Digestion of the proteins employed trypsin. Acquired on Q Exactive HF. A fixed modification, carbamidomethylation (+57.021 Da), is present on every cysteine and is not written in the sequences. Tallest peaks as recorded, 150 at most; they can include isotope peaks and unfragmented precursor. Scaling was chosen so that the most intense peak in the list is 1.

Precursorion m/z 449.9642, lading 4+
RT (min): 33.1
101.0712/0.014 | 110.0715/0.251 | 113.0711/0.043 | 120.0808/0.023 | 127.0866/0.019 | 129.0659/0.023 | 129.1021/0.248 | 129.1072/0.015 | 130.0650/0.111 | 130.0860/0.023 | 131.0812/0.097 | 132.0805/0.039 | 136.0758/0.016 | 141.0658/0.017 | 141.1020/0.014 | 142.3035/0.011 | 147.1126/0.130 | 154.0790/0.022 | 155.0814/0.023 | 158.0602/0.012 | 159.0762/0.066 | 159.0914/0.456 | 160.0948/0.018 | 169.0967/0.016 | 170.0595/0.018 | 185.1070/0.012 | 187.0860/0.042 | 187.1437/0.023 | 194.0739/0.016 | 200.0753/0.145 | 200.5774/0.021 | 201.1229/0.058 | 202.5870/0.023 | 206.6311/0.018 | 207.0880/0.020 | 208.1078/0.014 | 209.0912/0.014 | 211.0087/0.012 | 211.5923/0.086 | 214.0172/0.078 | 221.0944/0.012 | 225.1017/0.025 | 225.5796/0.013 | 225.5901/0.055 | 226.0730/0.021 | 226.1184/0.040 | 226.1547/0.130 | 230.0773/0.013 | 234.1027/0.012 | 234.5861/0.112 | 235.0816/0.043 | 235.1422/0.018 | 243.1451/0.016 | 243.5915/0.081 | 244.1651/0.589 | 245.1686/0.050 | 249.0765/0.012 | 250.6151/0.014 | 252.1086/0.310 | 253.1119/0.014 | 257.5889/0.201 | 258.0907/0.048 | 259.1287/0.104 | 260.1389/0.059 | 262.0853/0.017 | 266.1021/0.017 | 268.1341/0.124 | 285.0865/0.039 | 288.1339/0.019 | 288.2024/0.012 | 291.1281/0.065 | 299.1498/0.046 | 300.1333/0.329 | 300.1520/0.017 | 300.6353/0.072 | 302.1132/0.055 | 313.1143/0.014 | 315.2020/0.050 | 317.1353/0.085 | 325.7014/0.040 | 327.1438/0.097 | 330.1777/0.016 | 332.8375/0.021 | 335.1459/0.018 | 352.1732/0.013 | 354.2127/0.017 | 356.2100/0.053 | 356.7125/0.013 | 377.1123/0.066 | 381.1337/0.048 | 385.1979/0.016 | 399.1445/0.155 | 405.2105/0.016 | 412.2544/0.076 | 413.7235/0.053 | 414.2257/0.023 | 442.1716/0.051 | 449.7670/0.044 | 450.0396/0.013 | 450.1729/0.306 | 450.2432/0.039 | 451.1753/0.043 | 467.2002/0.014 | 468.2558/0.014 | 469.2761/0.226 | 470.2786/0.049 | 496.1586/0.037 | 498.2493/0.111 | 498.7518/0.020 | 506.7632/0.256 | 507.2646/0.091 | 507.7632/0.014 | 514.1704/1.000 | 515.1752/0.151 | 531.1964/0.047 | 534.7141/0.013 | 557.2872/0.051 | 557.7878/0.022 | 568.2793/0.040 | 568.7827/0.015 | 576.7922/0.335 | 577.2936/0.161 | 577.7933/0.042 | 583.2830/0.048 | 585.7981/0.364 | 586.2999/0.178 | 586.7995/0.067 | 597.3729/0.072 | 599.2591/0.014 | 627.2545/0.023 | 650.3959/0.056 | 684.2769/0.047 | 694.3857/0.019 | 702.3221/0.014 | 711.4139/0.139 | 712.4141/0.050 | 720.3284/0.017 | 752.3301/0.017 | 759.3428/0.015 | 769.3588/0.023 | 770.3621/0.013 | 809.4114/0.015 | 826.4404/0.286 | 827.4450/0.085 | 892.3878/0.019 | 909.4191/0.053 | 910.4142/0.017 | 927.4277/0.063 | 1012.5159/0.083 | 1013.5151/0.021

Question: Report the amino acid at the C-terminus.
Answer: It is lysine (K).

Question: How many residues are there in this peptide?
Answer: Residues: 16.

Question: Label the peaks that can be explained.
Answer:
514.1704 → b4
244.1651 → y2
159.0914 → imm(W)
585.7981 → y11^2
576.7922 → y11-H2O^2
252.1086 → b2
450.1729 → b4-CH4SO
826.4404 → y8
506.7632 → y9^2
110.0715 → imm(H)
129.1021 → y1-H2O
469.2761 → y5
257.5889 → b4^2
586.2999 → y11^2+i
577.2936 → y11-H2O^2+i
399.1445 → b3
515.1752 → b4+i
200.0753 → b3^2
711.4139 → y7
226.1547 → y2-H2O
147.1126 → y1
498.2493 → y9-NH3^2
131.0812 → int GT-CO
507.2646 → y9^2+i
827.4450 → y8+i
1012.5159 → y9
412.2544 → y4
597.3729 → y6
586.7995 → y11^2+2i
159.0762 → int GT
377.1123 → int NM(+15.99)D
260.1389 → int TW-CO
302.1132 → int WD
413.7235 → y8^2
356.2100 → y7^2
557.2872 → y10^2
315.2020 → y3
245.1686 → y2+i
712.4141 → y7+i
470.2786 → y5+i
258.0907 → b4^2+i
381.1337 → b3-H2O
684.2769 → b6
235.0816 → b2-NH3
451.1753 → b4-CH4SO+i
577.7933 → y11-H2O^2+2i
226.1184 → int GPA
496.1586 → b4-H2O
414.2257 → y8^2+i
155.0814 → int GP
627.2545 → b5
130.0860 → y1-NH3
557.7878 → y10^2+i
200.5774 → b3^2+i
1013.5151 → y9+i
498.7518 → y9-NH3^2+i
694.3857 → y7-NH3
288.1339 → int TW
127.0866 → int GP-CO
160.0948 → imm(W)+i
206.6311 → y4^2
335.1459 → b3-CH4SO
235.1422 → y5^2
262.0853 → int NM(+15.99)
141.0658 → int GT-H2O
354.2127 → int KGPA
405.2105 → y8-NH3^2
169.0967 → int PA
243.1451 → int NK
809.4114 → y8-NH3
599.2591 → a5
507.7632 → y9^2+2i
253.1119 → b2+i
141.1020 → int PA-CO
356.7125 → y7^2+i
534.7141 → b9-H2O^2
230.0773 → int DN
249.0765 → b4-NH3^2

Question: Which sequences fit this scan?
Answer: HNM(+15.99)DIGTWDNKGPAPK
Reliability: high